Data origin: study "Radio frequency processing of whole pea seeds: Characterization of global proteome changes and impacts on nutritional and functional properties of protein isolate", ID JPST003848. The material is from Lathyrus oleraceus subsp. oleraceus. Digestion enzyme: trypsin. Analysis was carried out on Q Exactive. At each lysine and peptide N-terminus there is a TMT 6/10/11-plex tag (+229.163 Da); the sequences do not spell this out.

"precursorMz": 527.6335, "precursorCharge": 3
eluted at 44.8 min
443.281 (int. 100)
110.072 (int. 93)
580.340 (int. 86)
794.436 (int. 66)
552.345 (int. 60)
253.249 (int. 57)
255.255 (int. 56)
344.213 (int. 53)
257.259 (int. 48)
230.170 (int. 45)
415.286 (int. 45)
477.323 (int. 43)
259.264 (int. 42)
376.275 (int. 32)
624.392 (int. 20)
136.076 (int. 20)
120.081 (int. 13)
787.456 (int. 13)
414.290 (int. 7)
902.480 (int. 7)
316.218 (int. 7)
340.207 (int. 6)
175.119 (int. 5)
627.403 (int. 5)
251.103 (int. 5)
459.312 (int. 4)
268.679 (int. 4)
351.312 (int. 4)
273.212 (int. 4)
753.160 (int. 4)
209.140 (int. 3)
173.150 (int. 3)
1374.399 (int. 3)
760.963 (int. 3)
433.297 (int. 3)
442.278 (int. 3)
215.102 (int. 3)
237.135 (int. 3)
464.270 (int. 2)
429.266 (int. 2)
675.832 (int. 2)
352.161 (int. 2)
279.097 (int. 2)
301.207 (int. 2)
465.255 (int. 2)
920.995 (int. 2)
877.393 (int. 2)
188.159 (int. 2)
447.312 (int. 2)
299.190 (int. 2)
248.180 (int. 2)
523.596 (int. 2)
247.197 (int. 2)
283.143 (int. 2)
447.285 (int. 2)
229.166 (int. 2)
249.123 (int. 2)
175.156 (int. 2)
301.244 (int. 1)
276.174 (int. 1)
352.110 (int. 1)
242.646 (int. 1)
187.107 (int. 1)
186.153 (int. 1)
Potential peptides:
1. NVHVDYFTK | 0.99
PTMs: only the fixed ones
Elemental formula: C68[13C]8H115N15[15N]2O19
Calculated monoisotopic mass: 1579.8764 Da
Mass error: +1.4 ppm
Cleavages seen: 8 of 8
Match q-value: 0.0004
Protein match: Pathoproteinsis- protein 10 (KIW84_014349, A0A9D5BMI6)
Location: 115-123
Fragment annotation: 110.072 is H immonium, 120.081 is F immonium, 136.076 is Y immonium, 187.107 is int VD-CO, 209.140 is int VH-CO, 215.102 is int VD, 230.170 is whole tag, 237.135 is int VH, 249.123 is int FT, 251.103 is int DY-CO, 279.097 is int DY, 316.218 is a1+, 340.207 is b4++, 344.213 is b1+, 352.161 is int HVD, 376.275 is y1+, 415.286 is a2+, 443.281 is b2+, 459.312 is y2-H2O+, 477.323 is y2+, 552.345 is a3+, 580.340 is b3+, 624.392 is y3+, 787.456 is y4+, 794.436 is b5+, 902.480 is y5+